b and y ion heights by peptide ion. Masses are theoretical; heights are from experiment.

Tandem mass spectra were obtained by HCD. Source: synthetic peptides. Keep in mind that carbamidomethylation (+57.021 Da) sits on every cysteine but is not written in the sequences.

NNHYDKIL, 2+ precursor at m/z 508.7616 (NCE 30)
```
443.214(100%) (b7(2+))
772.337(95%) (b6)
394.719(50%) (y6(2+))
644.242(47%) (b5)
245.186(39%) (y2)
366.152(36%) (b3)
132.102(32%) (y1)
386.672(31%) (b6(2+))
788.430(30%) (y6)
529.215(23%) (b4)
229.093(20%) (b2)
651.371(20%) (y5)
451.740(16%) (y7(2+))
885.421(14%) (b7)
488.308(9%) (y4)
373.281(8%) (y3)
```

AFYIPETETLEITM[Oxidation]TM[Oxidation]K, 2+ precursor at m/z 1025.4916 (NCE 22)
```
1555.723(100%) (y13)
382.176(89%) (b3)
778.365(69%) (y13(2+))
495.260(38%) (b4)
834.907(13%) (y14(2+))
643.279(10%) (y5)
219.113(7%) (b2)
885.406(7%) (y7)
1099.537(7%) (y9)
1228.580(5%) (y10)
395.196(4%) (y3)
542.231(4%) (y4)
756.363(4%) (y6)
998.490(4%) (y8)
1294.620(4%) (b11)
916.439(3%) (y15(2+))
951.446(3%) (b8)
1329.628(3%) (y11)
1407.704(3%) (b12)
822.403(2%) (b7)
1052.494(2%) (b9)
1458.670(2%) (y12)
592.313(1%) (b5)
1668.807(1%) (y14)
```

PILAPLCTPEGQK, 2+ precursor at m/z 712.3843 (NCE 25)
```
1029.503(100%) (y9)
395.265(44%) (b4)
324.228(36%) (b3)
211.144(27%) (b2)
1100.541(27%) (y10)
1213.625(26%) (y11)
515.255(16%) (y9(2+))
558.288(6%) (y5)
550.774(5%) (y10(2+))
819.367(4%) (y7)
607.316(3%) (y11(2+))
659.336(3%) (y6)
932.451(3%) (y8)
332.193(2%) (y3)
605.402(2%) (b6)
765.433(2%) (b7)
866.480(2%) (b8)
492.318(1%) (b5)
663.858(1%) (y12(2+))
```

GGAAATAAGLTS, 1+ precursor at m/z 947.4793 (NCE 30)
```
328.162(100%) (b5)
500.246(83%) (b7)
257.124(69%) (b4)
429.209(69%) (b6)
628.305(54%) (b9)
571.283(48%) (b8)
741.389(25%) (b10)
207.098(21%) (y2)
186.087(19%) (b3)
519.277(12%) (y6)
448.240(10%) (y5)
620.325(8%) (y7)
842.437(8%) (b11)
320.182(4%) (y3)
377.203(4%) (y4)
```

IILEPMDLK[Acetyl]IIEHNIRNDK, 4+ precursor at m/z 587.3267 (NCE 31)
```
626.668(100%) (y15(3+))
939.499(79%) (y15(2+))
825.452(43%) (y13(2+))
227.175(39%) (b2)
711.397(29%) (y11(2+))
626.344(27%) (y10(2+))
890.972(21%) (y14(2+))
767.939(17%) (y12(2+))
569.802(15%) (y9(2+))
896.470(12%) (y7)
1138.596(10%) (y9)
759.411(9%) (y6)
1025.512(9%) (y8)
448.738(7%) (y7(2+))
147.113(5%) (y1)
340.259(5%) (b3)
512.295(5%) (y12(3+))
513.260(5%) (y8(2+))
469.302(4%) (b4)
532.284(4%) (y4)
1004.020(4%) (y16(2+))
1251.680(4%) (y10)
645.368(2%) (y5)
1060.562(2%) (y17(2+))
474.600(1%) (y11(3+))
594.317(1%) (y14(3+))
925.506(1%) (b8)
```

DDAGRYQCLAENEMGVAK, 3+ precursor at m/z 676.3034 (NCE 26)
```
948.445(100%) (y9)
877.408(83%) (y8)
483.690(60%) (b8(2+))
748.366(54%) (y7)
966.373(44%) (b8)
898.925(43%) (y16(2+))
806.343(32%) (b7)
540.232(29%) (b9(2+))
575.751(28%) (b10(2+))
231.061(27%) (b2)
863.406(26%) (y15(2+))
1061.530(25%) (y10)
505.280(21%) (y5)
1079.458(20%) (b9)
147.113(15%) (y1)
218.150(15%) (y2)
374.240(15%) (y4)
634.323(13%) (y6)
1150.495(13%) (b10)
302.098(7%) (b3)
403.675(7%) (b7(2+))
678.284(5%) (b6)
439.208(4%) (y8(2+))
317.218(3%) (y3)
```

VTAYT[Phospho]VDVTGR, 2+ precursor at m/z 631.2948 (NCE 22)
```
547.283(100%) (y5)
531.237(80%) (y9(2+))
1061.466(67%) (y9)
581.761(52%) (y10(2+))
201.123(42%) (b2)
827.366(41%) (y7)
990.429(38%) (y8)
333.188(26%) (y3)
646.352(25%) (y6)
432.257(21%) (y4)
495.718(17%) (y8(2+))
435.224(15%) (b4)
715.306(15%) (b6)
232.140(10%) (y2)
830.333(9%) (b7)
272.160(8%) (b3)
1162.514(7%) (y10)
175.119(6%) (y1)
```

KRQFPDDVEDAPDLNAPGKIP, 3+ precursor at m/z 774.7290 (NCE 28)
```
906.432(100%) (b16(2+))
651.310(65%) (b11(2+))
615.791(59%) (b10(2+))
116.071(54%) (y1)
757.350(47%) (b13(2+))
444.222(41%) (b7(2+))
870.913(32%) (b15(2+))
493.756(31%) (b8(2+))
558.278(31%) (b9(2+))
1021.568(31%) (y10)
1104.058(29%) (b20(2+))
887.437(22%) (b7)
1047.516(22%) (b19(2+))
229.155(21%) (y2)
511.324(20%) (y5)
1230.575(20%) (b10)
1092.605(16%) (y11)
1301.612(15%) (b11)
560.330(14%) (b4)
983.469(14%) (b18(2+))
813.892(13%) (b14(2+))
986.505(10%) (b8)
386.709(9%) (b6(2+))
582.361(9%) (y6)
```

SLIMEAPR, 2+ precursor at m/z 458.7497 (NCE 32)
```
603.292(100%) (y5)
716.376(74%) (y6)
472.251(46%) (y4)
201.123(43%) (b2)
343.209(24%) (y3)
314.207(8%) (b3)
272.172(7%) (y2)
175.119(6%) (y1)
302.150(2%) (y5(2+))
358.692(1%) (y6(2+))
```

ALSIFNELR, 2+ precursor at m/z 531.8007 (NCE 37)
```
878.473(100%) (y7)
678.357(91%) (y5)
185.128(33%) (b2)
531.289(27%) (y4)
288.203(26%) (y2)
791.441(22%) (y6)
175.119(17%) (y1)
272.160(15%) (b3)
417.246(5%) (y3)
339.682(1%) (y5(2+))
991.557(1%) (y8)
```

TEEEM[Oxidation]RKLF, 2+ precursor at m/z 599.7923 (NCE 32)
```
517.253(100%) (b8(2+))
231.098(80%) (b2)
166.086(64%) (y1)
968.487(50%) (y7)
1033.498(27%) (b8)
484.747(26%) (y7(2+))
279.170(23%) (y2)
549.268(23%) (y8(2+))
360.140(16%) (b3)
460.711(16%) (b7(2+))
839.444(16%) (y6)
920.414(15%) (b7)
710.402(13%) (y5)
420.226(12%) (y6(2+))
792.319(11%) (b6)
```

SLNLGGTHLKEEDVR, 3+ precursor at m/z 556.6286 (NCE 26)
```
734.381(100%) (y13(2+))
620.818(74%) (y11(2+))
274.187(31%) (y2)
677.360(30%) (y12(2+))
201.123(23%) (b2)
315.166(18%) (b3)
697.849(8%) (b13(2+))
592.307(7%) (y10(2+))
428.250(4%) (b4)
513.272(2%) (y8(2+))
647.299(2%) (y5)
775.394(2%) (y6)
175.119(1%) (y1)
388.201(1%) (y6(2+))
518.257(1%) (y4)
563.796(1%) (y9(2+))
```

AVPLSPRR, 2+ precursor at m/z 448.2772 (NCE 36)
```
363.224(100%) (y6(2+))
725.442(19%) (y6)
175.119(17%) (y1)
515.305(12%) (y4)
628.389(8%) (y5)
428.273(6%) (y3)
171.113(4%) (b2)
258.156(4%) (y4(2+))
412.759(4%) (y7(2+))
314.698(3%) (y5(2+))
268.166(1%) (b3)
```